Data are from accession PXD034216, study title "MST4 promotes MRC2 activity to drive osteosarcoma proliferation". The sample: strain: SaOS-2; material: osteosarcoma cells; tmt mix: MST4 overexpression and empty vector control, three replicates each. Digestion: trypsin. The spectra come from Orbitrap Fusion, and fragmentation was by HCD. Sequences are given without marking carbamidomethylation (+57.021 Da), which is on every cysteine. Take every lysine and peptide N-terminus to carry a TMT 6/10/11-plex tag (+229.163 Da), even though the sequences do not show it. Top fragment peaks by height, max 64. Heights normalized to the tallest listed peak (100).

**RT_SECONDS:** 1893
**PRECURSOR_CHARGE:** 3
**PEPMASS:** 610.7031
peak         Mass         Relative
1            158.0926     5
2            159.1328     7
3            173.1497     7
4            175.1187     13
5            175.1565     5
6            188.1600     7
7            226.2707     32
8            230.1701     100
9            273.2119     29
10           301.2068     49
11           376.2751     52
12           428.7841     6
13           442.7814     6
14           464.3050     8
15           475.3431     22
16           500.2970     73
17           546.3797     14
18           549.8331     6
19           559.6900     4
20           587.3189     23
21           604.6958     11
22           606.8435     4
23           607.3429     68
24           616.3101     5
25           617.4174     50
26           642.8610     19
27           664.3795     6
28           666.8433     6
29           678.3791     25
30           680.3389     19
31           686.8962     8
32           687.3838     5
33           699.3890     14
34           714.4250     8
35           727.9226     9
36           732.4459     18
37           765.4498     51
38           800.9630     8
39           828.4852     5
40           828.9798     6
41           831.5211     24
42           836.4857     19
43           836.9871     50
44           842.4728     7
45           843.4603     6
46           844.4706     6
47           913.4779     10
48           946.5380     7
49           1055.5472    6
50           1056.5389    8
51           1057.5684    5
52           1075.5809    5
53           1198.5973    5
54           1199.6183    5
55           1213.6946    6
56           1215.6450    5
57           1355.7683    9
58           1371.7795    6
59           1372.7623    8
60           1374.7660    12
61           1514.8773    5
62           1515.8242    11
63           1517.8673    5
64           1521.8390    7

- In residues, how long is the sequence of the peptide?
  Peptide length = 11 residues.

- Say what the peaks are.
  - 376.2751: y1 +K
- 475.3431: y2 +V
- 546.3797: y3 +A
- 617.4174: y4 +A
- 732.4459: y5 +D
- 831.5211: y6 +V
- 946.5380: y7 +D
- 1075.5809: y8 +E
- 765.4498: y10 2+ +PK
- 301.2068: b1 +A
- 442.7814: b4 2+ +PKE
- 500.2970: b5 2+ +D
- 549.8331: b6 2+ +V
- 1213.6946: b7 +D
- 607.3429: b7 2+
- 642.8610: b8 2+ +A
- 1355.7683: b9 +A
- 678.3791: b9 2+
- 727.9226: b10 2+ +V
- 714.4250: y5-H2O
- 1057.5684: y8-H2O
- 273.2119: a1
- 604.6958: prec-H2O 3+
- 699.3890: internal-PKED
- 913.4779: internal-PKEDVD
- 230.1701: intact tag

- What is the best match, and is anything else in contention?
  1) APKEDVDAAVK, 99%

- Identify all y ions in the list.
  y1, y2, y3, y4, y5, y6, y7, y8 and y10.

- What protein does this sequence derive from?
  Bifunctional glutamate/proline--tRNA ligase (EPRS1, P07814), residues 772 to 782.

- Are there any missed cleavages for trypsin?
  1 found, after K3.

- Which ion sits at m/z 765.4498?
  For m/z 765.4498, the assignment is y10 2+: the last 10 residues (PKEDVDAAVK), charge 2+.